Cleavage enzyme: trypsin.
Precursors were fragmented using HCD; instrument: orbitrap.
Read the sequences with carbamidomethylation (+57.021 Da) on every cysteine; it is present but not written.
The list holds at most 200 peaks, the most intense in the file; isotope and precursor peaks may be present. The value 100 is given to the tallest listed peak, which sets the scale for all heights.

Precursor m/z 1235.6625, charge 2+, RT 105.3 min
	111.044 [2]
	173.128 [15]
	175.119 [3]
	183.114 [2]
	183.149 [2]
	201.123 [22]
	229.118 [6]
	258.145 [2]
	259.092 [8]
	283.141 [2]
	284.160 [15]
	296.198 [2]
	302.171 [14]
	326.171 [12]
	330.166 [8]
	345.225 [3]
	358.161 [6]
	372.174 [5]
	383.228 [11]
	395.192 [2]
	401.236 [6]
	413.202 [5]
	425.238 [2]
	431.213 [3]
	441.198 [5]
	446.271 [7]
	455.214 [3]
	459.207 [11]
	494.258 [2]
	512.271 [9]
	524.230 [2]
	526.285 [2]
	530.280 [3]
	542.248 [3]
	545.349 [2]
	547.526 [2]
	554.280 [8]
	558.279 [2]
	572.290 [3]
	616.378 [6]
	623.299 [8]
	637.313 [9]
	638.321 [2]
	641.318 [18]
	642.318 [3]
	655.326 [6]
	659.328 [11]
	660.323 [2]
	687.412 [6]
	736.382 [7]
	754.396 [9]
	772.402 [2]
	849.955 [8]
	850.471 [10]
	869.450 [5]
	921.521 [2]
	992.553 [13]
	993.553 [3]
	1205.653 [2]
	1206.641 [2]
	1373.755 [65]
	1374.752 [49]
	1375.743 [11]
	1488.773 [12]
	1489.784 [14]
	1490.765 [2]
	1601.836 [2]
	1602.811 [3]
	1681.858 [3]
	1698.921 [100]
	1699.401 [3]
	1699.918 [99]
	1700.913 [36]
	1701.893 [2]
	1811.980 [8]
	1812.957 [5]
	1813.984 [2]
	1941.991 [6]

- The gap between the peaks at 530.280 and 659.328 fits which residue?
  With a residue mass of 129.043, glutamate (E) matches the gap of 129.048.

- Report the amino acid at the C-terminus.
  Arginine (R).

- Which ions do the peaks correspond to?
  y17 = 1698.92, y17 13C = 1699.92, y14 = 1373.76, y14 13C = 1374.75, y17 13C2 = 1700.91, b2 = 201.12, b6-18 = 641.32, b3-18 = 284.16, a2 = 173.13, y15 13C = 1489.78, b3 = 302.17, y10 = 992.55, y15 = 1488.77, PID internal = 326.17, b4-18 = 383.23, TVEE internal = 459.21, b6 = 659.33, y8 = 850.47, b5-18 = 512.27, b7-18 = 754.40, EE internal = 259.09, y17^2 = 849.96, y18 = 1811.98, TVE internal = 330.17, y15-17^2 = 736.38, y4 = 446.27, y7 = 687.41, VEE internal = 358.16, b4 = 401.24, y6 = 616.38, VE internal = 229.12, EEL internal = 372.17, b8 = 869.45, y3 = 345.23, y1 = 175.12, y10 13C = 993.55, b5 = 530.28, b16-18 = 1602.81, b6-18 13C = 642.32, y17-17 = 1681.86, b7 = 772.40, y9 = 921.52, y12 = 1205.65, y16 = 1601.84, PIDPA internal = 494.26, VTG internal = 258.15, y5 = 545.35, PAN internal = 283.14, b2-18 = 183.11

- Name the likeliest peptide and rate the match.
  TVTVEELPIDPANVAAYAAVTGLR
Estimated confidence: 99%

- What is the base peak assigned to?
  Assignment for m/z 1698.921: y17, i.e. the last 17 residues (PIDPANVAAYAAVTGLR), charge 1+.